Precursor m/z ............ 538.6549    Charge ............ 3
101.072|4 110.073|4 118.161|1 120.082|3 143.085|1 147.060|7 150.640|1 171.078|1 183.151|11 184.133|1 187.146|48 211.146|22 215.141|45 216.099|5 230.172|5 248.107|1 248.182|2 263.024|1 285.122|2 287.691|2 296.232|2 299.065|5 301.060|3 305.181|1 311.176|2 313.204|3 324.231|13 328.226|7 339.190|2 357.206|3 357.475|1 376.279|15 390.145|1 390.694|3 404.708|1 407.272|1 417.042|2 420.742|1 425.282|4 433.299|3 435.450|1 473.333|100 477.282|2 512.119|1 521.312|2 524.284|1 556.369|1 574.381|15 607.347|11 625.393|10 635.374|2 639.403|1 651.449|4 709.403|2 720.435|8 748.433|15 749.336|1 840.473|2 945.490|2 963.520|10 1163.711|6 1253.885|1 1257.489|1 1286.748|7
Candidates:
#1 TIIPLISQC[+71.0371]TPK[+229.1629], 0.99
Modifications: propionamide on C9 and a TMT 6/10/11-plex tag on K12 | Chemical formula: C70[13C]4H129N16[15N]O20S | Calculated monoisotopic mass: 1612.9425 Da | Precursor mass error: +0.2 ppm | Explained intensity: 75% | Bond coverage: 8 of 11 | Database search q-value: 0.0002 | Source protein: Malate dehydrogenase, mitochondrial (Mdh2, P08249) | Species: Mus musculus | Neutral mass: 1612.943 Da
What each peak is:
101.072|4(imm. Q) 110.073|4(?) 118.161|1(?) 120.082|3(?) 143.085|1(?) 147.060|7(?) 150.640|1(?) 171.078|1(?) 183.151|11(int. IP-CO) 184.133|1(?) 187.146|48(a2) 211.146|22(int. IP) 215.141|45(b2) 216.099|5(int. SQ) 230.172|5(whole tag) 248.107|1(?) 248.182|2(?) 263.024|1(?) 285.122|2(?) 287.691|2(y3^2) 296.232|2(?) 299.065|5(?) 301.060|3(?) 305.181|1(?) 311.176|2(?) 313.204|3(?) 324.231|13(int. IIP) 328.226|7(b3) 339.190|2(?) 357.206|3(?) 357.475|1(?) 376.279|15(y1) 390.145|1(int. SQC[+71.0371]) 390.694|3(?) 404.708|1(?) 407.272|1(b4-H2O) 417.042|2(?) 420.742|1(?) 425.282|4(b4) 433.299|3(?) 435.450|1(?) 473.333|100(y2) 477.282|2(?) 512.119|1(?) 521.312|2(?) 524.284|1(?) 556.369|1(y3-H2O) 574.381|15(y3) 607.347|11(?) 625.393|10(?) 635.374|2(?) 639.403|1(?) 651.449|4(b6) 709.403|2(?) 720.435|8(?) 748.433|15(y4) 749.336|1(?) 840.473|2(?) 945.490|2(?) 963.520|10(y6) 1163.711|6(?) 1253.885|1(?) 1257.489|1(?) 1286.748|7(y9)

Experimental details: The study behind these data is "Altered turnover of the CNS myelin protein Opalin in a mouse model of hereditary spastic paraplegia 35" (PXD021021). Sample source (organism): Mus musculus. Protease: trypsin. Measurements were performed with LTQ Orbitrap Velos as the instrument. Where isotope peaks gave a fragment's charge, it was converted to its singly charged m/z.